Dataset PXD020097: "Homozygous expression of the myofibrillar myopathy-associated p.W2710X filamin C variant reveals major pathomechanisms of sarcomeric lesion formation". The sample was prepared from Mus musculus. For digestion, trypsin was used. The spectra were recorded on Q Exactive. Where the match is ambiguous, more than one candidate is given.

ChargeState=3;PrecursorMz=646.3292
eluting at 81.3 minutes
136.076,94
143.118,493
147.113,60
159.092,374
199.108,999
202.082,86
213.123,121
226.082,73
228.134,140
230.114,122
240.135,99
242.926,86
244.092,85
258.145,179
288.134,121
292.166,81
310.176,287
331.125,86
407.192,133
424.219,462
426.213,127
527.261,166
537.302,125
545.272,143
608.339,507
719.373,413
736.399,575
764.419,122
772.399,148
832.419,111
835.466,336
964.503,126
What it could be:
1. (+57.02)-LSWTQVSNEVQALNYK, probability 0.75
Identified fragments:
736.399	y6+
608.339	y5+
143.118	a1+
424.219	y3+
719.373	y6-NH3+
159.092	W immonium
835.466	y7+
310.176	y2+
258.145	b2+
527.261	b4-H2O+
772.399	b6+
545.272	b4+
228.134	int. QV
407.192	y3-NH3+
426.213	b3-H2O+
964.503	y8+
537.302	y4+
230.114	int. TQ
288.134	int. WT
240.135	b2-H2O+
136.076	Y immonium
331.125	int. SNE
202.082	int. SN
244.092	int. NE
292.166	y2-H2O+
226.082	int. NE-H2O
147.113	y1+